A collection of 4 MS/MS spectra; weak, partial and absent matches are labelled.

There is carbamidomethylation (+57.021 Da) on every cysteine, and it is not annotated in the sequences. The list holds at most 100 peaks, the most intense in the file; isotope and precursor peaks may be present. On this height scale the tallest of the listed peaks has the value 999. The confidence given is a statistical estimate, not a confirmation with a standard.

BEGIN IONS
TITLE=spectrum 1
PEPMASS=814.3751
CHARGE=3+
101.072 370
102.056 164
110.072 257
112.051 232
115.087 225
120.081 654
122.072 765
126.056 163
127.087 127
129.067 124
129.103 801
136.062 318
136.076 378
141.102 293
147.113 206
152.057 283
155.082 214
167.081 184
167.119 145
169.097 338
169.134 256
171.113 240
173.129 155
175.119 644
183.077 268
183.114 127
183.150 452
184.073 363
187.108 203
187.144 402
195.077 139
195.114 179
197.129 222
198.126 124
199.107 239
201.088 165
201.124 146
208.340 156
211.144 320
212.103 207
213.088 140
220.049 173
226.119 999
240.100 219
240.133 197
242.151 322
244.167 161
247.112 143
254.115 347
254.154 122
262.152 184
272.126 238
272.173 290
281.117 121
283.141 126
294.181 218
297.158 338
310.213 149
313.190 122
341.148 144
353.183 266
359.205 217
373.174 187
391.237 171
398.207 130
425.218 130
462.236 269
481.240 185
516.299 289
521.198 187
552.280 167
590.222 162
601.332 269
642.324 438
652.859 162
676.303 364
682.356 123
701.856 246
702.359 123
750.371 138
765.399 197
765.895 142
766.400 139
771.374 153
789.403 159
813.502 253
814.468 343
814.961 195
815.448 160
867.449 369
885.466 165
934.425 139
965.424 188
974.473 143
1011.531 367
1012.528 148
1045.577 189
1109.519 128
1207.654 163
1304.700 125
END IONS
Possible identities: {"KSSIVS(ph)ITTVT(ph)QTYEPADSPR at M+1": "outside chance, 10%", "KSSIVS(ph)ITTVTQT(ph)YEPADSPR at M+1": "outside chance, 10%", "KSSIVS(ph)ITT(ph)VTQTYEPADSPR at M+1": "outside chance, 5%", "other": "favoured, 75%"}
Peak assignments, taking the likeliest candidate:
175.119: y(1)
642.324: y(6)
136.076: Imm-Y
101.072: Imm-Q
272.173: y(2)
199.107: b(2)-NH3
359.205: y(3)
102.056: Imm-E
771.374: y(7)
934.425: y(8)
398.207: b(7)²⁺
198.126: b(2)-H2O

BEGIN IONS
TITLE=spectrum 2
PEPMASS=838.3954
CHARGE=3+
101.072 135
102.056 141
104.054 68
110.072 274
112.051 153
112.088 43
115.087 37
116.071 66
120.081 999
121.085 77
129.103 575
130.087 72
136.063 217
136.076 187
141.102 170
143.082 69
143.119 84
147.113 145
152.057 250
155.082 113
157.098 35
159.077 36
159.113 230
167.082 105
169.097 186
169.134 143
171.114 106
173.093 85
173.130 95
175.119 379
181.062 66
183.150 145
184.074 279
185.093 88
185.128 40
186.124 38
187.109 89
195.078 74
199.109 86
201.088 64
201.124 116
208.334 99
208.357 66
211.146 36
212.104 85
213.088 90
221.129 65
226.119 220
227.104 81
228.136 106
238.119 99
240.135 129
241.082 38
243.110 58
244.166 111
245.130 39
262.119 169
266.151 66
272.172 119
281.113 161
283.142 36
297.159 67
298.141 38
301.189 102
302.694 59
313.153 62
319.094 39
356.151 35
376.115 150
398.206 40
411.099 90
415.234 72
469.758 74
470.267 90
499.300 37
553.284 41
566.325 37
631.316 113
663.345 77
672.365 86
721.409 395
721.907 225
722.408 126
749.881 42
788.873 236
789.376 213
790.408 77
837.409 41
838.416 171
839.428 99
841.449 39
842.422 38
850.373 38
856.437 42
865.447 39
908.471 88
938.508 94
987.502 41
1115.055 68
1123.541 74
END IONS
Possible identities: {"S(ph)VGSEGTSNGDHRPLPPLPGQSSR at M+1": "uncertain, 55%", "S(ph)VGSEGTSN(deam)GDHRPLPPLPGQSSR": "outside chance, 20%", "other": "outside chance, 25%"}
Peak assignments, taking the likeliest candidate:
721.409: y(13)²⁺
175.119: y(1)
110.072: Imm-H
721.907: y(13)²⁺ isotope
226.119: b(3)-H3PO4
169.097: b(2)-H3PO4
102.056: Imm-E
101.072: Imm-Q
722.408: y(13)²⁺ 2nd isotope
631.316: y(6)
938.508: y(9)
469.758: y(9)²⁺
1123.541: y(22)²⁺
1115.055: y(22)-NH3²⁺
313.153: b(4)-H3PO4
112.088: Imm-R-NH3
841.449: y(8)

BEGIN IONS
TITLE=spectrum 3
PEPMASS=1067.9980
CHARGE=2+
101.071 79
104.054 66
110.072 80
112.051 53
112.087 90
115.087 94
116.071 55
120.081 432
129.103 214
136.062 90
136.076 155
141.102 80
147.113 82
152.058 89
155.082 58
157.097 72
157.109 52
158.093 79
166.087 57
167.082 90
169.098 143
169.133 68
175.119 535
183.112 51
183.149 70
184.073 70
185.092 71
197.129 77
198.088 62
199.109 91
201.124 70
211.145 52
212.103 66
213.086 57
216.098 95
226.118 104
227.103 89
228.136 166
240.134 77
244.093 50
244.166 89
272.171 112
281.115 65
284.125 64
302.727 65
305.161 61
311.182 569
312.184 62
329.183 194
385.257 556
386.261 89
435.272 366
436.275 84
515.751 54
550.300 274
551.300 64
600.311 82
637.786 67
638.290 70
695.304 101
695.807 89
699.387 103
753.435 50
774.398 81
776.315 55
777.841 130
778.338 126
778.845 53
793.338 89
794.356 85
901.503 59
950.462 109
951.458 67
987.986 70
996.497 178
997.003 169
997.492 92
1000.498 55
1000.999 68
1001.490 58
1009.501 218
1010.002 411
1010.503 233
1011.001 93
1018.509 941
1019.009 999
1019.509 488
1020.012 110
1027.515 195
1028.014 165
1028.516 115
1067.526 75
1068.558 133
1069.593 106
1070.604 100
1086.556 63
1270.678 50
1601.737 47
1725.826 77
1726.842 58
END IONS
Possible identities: {"RAT(ph)GTTSQSTLPTSDDLFR at M+1": "favoured, 65%", "RATGTTSQS(ph)TLPTSDDLFR at M+1": "outside chance, 5%", "RATGTTSQST(ph)LPTSDDLFR at M+1": "outside chance, 5%", "other": "outside chance, 25%"}
Peak assignments, taking the likeliest candidate:
1019.009: p-H3PO4²⁺ isotope
1018.509: p-H3PO4²⁺
311.182: b(3)-H3PO4
175.119: y(1)
1019.509: p-H3PO4²⁺ 2nd isotope
120.081: Imm-F
435.272: y(3)
550.300: y(4)
1020.012: p-H3PO4²⁺ 3rd isotope
950.462: y(8)
112.087: Imm-R-NH3
436.275: y(3) isotope
101.071: Imm-Q
158.093: y(1)-NH3
1725.826: y(16)
951.458: y(8) isotope
551.300: y(4) isotope
1086.556: b(11)-H3PO4
312.184: b(3)-H3PO4 isotope
305.161: y(2)-NH3
1726.842: y(16) isotope
157.109: y(1)-H2O
1601.737: b(16)-H3PO4

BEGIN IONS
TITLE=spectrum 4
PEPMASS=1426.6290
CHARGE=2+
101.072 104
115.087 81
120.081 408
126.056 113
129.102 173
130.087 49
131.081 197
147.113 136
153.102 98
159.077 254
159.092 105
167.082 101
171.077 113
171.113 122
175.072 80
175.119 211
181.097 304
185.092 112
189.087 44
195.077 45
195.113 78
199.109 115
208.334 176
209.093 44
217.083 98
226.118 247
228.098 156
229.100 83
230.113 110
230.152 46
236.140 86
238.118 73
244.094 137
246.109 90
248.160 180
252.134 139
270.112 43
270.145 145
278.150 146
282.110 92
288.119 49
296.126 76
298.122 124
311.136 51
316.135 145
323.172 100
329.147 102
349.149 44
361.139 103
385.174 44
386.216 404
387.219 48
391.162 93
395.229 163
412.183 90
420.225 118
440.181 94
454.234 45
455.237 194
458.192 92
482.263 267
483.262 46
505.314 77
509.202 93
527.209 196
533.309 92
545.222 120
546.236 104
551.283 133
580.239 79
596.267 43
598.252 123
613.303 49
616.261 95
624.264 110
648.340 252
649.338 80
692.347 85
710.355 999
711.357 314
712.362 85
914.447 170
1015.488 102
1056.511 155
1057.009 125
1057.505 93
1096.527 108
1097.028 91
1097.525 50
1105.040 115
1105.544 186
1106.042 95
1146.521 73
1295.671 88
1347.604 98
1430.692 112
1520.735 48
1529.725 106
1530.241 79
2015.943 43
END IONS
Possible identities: {"SSADTT(ph)PPPQLDTLSNMTGFPMSFTK at M+1": "favoured, 80%", "SSADT(ph)TPPPQLDTLSNMTGFPMSFTK at M+1": "outside chance, 15%"}
Species: Neurospora crassa
Peak assignments, taking the likeliest candidate:
710.355: y(6)
120.081: Imm-F
711.357: y(6) isotope
482.263: y(4)
648.340: PPPQLD internal
1105.544: y(20)²⁺ isotope
248.160: y(2)
129.102: y(1)-H2O
914.447: y(8)
395.229: y(3)
228.098: b(3)-H2O
1056.511: y(19)²⁺
316.135: PMS internal
147.113: y(1)
551.283: PPQLD internal
1057.009: y(19)²⁺ isotope
298.122: PMS-H2O internal
545.222: b(6)-H3PO4
420.225: PPPQ internal
1105.040: y(20)²⁺
1096.527: y(20)-NH3²⁺
101.072: Imm-Q
361.139: b(4)
1015.488: y(9)
323.172: PPQ internal
1347.604: y(12)
1106.042: y(20)²⁺ 2nd isotope
1057.505: y(19)²⁺ 2nd isotope
533.309: PPPQL internal
1097.028: y(20)-NH3²⁺ isotope
246.109: b(3)
692.347: y(6)-H2O
712.362: y(6) 2nd isotope
175.072: b(2)
649.338: PPPQLD internal isotope
1146.521: y(10)
1097.525: y(20)-NH3²⁺ 2nd isotope
130.087: y(1)-NH3
613.303: y(5)
288.119: ADT internal
230.152: y(2)-H2O
483.262: y(4) isotope
596.267: y(5)-NH3

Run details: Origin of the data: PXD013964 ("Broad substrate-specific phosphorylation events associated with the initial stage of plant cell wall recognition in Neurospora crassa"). organism=Neurospora crassa. The digestion used trypsin. Measurements were performed with Q Exactive as the instrument.